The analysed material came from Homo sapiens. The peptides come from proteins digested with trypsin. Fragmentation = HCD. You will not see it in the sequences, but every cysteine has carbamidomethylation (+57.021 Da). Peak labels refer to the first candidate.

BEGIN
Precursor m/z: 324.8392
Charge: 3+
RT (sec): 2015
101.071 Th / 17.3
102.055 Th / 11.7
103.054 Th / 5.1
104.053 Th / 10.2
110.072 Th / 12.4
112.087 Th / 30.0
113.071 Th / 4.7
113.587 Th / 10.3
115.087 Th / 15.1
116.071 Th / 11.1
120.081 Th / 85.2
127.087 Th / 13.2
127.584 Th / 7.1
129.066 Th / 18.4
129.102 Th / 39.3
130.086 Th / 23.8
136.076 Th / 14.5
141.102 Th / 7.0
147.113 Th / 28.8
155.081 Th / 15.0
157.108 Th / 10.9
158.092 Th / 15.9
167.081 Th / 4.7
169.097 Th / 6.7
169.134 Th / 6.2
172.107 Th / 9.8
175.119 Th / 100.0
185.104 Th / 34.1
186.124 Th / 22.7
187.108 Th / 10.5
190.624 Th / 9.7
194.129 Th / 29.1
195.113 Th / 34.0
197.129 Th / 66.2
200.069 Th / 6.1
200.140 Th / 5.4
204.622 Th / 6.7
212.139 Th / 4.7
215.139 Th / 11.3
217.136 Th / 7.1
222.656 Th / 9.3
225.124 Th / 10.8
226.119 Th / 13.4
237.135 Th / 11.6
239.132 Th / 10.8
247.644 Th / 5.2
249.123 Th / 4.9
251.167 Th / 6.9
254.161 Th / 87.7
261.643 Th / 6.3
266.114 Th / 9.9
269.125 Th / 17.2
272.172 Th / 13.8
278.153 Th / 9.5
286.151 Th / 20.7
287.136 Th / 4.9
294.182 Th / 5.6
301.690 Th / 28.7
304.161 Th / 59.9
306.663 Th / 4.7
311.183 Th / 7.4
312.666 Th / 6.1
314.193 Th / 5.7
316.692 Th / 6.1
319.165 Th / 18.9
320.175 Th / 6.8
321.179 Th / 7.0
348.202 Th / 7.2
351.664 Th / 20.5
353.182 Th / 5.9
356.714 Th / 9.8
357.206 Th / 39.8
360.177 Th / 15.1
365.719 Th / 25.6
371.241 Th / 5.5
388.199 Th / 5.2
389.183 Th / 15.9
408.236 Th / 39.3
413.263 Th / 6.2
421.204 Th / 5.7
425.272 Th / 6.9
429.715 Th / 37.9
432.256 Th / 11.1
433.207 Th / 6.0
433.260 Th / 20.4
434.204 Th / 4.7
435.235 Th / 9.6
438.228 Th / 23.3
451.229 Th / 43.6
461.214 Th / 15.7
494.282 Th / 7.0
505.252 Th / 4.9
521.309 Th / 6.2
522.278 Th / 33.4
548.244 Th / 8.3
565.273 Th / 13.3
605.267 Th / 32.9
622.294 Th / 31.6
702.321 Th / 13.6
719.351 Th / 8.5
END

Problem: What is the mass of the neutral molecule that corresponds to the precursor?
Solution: Evaluating 3 × (m/z − 1.00728) gives 971.496 Da.

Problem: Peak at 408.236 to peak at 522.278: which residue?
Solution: Gap: 114.042 | Match: asparagine (N) | Residue mass: 114.043

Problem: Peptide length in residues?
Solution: 8 amino acid residues.

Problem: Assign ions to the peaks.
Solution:
| m/z | ion |
|---|---|
| 175.119 | y1 |
| 254.161 | b2 |
| 120.081 | F immonium |
| 304.161 | y2 |
| 451.229 | y3 |
| 408.236 | b4 |
| 429.715 | y7-NH3++ |
| 522.278 | b5 |
| 605.267 | y5-NH3 |
| 622.294 | y5 |
| 112.087 | R-NH3 immonium |
| 438.228 | y7++ |
| 286.151 | y2-H2O |
| 351.664 | y6-NH3++ |
| 319.165 | precursor-NH3+++ |
| 269.125 | internal-PGN |
| 158.092 | y1-NH3 |
| 360.177 | y6++ |
| 155.081 | internal-PG |
| 702.321 | y6-NH3 |
| 226.119 | y3++ |
| 565.273 | y4 |
| 127.087 | internal-PG-CO |
| 102.055 | E immonium |
| 237.135 | b2-NH3 |
| 157.108 | y1-H2O |
| 719.351 | y6 |
| 548.244 | y4-NH3 |
| 311.183 | internal-RPG |
| 127.584 | b2++ |
| 494.282 | a5 |
| 204.622 | b4++ |
| 261.643 | b5++ |
| 287.136 | y2-NH3 |
| 505.252 | b5-NH3 |
| 434.204 | y3-NH3 |

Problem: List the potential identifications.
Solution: PRPGNFER
Certainty: high

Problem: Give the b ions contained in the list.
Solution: b2, b4 and b5.

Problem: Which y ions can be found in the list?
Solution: y1, y2, y3, y4, y5, y6 and y7.

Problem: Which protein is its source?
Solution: Sorting and assembly machinery component 50 homolog (SAMM50, Q9Y512), residues 179 to 186.